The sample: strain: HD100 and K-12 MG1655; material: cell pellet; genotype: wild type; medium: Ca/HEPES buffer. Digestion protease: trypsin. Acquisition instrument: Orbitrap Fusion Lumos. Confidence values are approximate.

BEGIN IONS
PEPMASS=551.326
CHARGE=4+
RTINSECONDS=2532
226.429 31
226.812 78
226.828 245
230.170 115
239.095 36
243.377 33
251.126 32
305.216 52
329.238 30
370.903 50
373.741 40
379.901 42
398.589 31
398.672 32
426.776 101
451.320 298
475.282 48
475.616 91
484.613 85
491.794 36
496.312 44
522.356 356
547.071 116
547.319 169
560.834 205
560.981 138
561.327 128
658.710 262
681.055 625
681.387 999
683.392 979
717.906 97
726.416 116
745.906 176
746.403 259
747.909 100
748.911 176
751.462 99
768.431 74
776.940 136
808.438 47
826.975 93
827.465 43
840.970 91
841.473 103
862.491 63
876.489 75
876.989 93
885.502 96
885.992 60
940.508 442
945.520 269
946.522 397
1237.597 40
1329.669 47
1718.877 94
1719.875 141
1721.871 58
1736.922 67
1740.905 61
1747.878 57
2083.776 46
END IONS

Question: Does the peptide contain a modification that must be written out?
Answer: Yes, as follows: a TMTpro tag on the N-terminus, a TMTpro tag on K1 and a TMTpro tag on K10.

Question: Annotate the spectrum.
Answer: 305.216 -> whole tag, 379.901 -> b4^3+, 426.776 -> b2^2+, 451.320 -> y1, 484.613 -> b6^3+, 496.312 -> b3-17^2+, 522.356 -> y2, 547.071 -> precursor-17^4+, 547.319 -> precursor-17^4+ 13C, 560.834 -> b4-17^2+, 560.981 -> b8^3+, 717.906 -> b6-17^2+, 726.416 -> b6^2+, 751.462 -> y4, 768.431 -> b7-17^2+, 776.940 -> b7^2+, 840.970 -> b8^2+, 841.473 -> b8^2+ 13C, 862.491 -> y5-17, 876.489 -> b9^2+, 876.989 -> b9^2+ 13C

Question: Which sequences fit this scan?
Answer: (tmtpro)-K(tmtpro)DREWQTQAK(tmtpro), probability 99%

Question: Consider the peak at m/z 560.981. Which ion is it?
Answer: It is b8^3+ at m/z 560.981: the first 8 residues (KDREWQTQ), charge 3+.

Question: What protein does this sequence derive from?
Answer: Uncharacterized protein (Bd2587, Q6MK27), residues 223 to 232.

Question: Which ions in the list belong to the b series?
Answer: b2, b4, b6, b7, b8 and b9.